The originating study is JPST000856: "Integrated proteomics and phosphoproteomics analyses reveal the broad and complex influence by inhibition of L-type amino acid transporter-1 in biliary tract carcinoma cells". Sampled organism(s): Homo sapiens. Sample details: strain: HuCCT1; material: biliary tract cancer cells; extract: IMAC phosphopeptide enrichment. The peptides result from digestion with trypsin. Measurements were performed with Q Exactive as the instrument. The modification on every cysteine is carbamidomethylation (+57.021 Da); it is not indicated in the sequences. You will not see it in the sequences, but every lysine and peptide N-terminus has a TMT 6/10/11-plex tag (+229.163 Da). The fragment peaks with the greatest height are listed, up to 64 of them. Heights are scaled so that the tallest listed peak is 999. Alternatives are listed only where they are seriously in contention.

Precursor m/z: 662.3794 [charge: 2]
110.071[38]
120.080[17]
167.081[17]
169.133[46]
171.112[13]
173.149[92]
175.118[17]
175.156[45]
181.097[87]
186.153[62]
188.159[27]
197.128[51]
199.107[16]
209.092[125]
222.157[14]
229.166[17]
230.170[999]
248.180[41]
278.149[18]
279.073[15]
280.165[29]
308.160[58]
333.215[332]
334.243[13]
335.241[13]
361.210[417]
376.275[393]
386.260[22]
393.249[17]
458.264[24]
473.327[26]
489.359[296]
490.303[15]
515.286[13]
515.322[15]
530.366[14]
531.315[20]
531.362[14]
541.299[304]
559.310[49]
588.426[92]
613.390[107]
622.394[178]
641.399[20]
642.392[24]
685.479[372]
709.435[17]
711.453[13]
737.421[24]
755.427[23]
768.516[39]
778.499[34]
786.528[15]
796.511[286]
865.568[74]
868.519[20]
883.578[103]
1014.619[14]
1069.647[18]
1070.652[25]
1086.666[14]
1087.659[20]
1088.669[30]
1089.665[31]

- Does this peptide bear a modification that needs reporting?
  Affirmative: phosphorylation on T3.

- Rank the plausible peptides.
  MPT[Phospho]PVIK (almost certain)

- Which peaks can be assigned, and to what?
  {"y1": 376.275, "y2": 489.359, "y3": 588.426, "y4": 685.479, "b1": 361.210, "b2": 458.264, "y5-H3PO4": 768.516, "y6-H3PO4": 865.568, "b3-H3PO4": 541.299, "b5-H3PO4": 737.421, "a1": 333.215, "parent-H3PO4++": 613.390, "PV-CO internal": 169.133, "PV internal": 197.128, "PT[Phospho] internal": 279.073, "intact tag": 230.170}

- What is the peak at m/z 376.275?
  The signal at m/z 376.275 corresponds to y1, namely the last residue (K), charge 1+.